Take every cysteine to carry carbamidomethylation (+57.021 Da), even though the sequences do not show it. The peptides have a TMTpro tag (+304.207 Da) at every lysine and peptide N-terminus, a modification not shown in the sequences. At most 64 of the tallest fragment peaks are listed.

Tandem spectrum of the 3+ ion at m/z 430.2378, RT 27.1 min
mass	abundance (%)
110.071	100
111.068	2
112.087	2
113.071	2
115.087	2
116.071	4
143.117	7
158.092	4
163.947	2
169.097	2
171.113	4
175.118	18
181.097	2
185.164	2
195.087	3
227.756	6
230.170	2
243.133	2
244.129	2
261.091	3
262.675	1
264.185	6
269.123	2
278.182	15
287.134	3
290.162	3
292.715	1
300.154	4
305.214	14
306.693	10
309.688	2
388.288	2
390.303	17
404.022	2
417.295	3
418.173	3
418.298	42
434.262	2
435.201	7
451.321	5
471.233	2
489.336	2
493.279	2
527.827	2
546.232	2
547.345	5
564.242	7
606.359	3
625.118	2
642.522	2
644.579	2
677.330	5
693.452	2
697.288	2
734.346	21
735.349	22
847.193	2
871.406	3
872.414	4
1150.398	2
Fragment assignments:
* 110.071 = imm. H
* 112.087 = imm. R-NH3
* 143.117 = int. GL-CO
* 158.092 = y1-NH3
* 171.113 = int. GL
* 175.118 = y1
* 195.087 = int. HG
* 243.133 = int. LE
* 261.091 = int. EM
* 278.182 = b2²⁺
* 287.134 = y2-NH3
* 300.154 = int. GLE
* 305.214 = cleaved tag
* 306.693 = b3²⁺
* 390.303 = a1
* 418.173 = y3-NH3
* 418.298 = b1
* 435.201 = y3
* 493.279 = b6²⁺
* 546.232 = y4-H2O
* 564.242 = y4
* 677.330 = y5
* 734.346 = y6
* 871.406 = y7
Likeliest peptide: LHGLEMER
Posterior probability: 99%
Modified residues: only the fixed ones
Monoisotopic mass: 1287.6930 Da
Bonds covered: 7 of 7
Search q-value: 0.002
Stretches of unproven order: none

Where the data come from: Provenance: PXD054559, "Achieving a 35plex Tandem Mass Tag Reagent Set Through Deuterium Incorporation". The sample comes from Homo sapiens. Sample conditions: material: cells. Proteins were proteolysed with trypsin. Fragmentation used: HCD.